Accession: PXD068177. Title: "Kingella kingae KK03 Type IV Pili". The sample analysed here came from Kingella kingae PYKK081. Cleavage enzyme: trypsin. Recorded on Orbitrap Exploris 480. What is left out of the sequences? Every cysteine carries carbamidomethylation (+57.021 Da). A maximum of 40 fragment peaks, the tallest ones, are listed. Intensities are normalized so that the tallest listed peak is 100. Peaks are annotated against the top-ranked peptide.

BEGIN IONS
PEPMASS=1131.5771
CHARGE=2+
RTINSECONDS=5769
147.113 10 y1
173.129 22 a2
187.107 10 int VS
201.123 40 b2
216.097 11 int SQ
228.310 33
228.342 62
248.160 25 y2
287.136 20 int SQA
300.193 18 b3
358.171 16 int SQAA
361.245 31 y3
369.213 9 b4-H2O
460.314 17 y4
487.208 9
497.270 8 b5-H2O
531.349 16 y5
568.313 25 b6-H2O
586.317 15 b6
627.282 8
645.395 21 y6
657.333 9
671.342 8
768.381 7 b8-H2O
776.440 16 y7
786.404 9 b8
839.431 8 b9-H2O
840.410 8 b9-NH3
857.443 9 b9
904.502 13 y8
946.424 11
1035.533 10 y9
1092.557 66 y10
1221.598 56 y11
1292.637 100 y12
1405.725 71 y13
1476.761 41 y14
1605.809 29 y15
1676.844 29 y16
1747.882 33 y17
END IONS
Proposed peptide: SIVSQAAEALAEGMQMNAVLTK
Chance of being right: 0.99
Error: +0.0 ppm | Taxon: Kingella kingae